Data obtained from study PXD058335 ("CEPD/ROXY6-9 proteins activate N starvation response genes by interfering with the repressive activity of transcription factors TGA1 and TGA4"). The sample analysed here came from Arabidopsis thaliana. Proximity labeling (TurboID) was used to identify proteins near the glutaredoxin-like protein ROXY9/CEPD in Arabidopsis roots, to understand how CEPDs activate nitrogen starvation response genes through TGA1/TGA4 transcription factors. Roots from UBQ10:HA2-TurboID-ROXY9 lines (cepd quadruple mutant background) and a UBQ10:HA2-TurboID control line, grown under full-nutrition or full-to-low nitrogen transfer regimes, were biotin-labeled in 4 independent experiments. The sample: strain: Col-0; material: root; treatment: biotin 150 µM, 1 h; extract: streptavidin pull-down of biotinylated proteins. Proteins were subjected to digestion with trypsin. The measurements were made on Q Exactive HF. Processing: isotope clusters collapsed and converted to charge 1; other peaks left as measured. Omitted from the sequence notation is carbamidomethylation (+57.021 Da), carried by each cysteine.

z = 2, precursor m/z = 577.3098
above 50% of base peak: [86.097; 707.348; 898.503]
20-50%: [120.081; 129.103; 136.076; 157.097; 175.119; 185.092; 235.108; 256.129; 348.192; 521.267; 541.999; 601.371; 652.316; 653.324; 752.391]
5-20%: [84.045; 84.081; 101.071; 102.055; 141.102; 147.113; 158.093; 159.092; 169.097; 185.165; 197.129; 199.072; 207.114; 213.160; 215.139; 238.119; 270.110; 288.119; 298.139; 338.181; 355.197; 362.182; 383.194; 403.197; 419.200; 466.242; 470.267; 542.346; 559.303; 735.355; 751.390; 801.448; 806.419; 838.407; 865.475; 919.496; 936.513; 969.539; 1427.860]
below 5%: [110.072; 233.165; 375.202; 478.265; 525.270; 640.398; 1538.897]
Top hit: YALVWGTSTR 90%
Mass error: +10.6 ppm
Cleavages seen: 5 of 9
From protein: Developmentally-regulated G-protein 1 (DRG1, Q9LQK0)
Position in protein: 335-344
Protein's organism: Arabidopsis thaliana
Measured neutral mass: 1152.605 Da
Marked peaks: 175.12 [y1], 521.27 [y5], 707.35 [y6], 806.42 [y7], 919.50 [y8], 235.11 [b2], 348.19 [b3], 158.09 [y1-NH3], 207.11 [a2], 86.10 [imm. L/I], 136.08 [imm. Y], 159.09 [imm. W]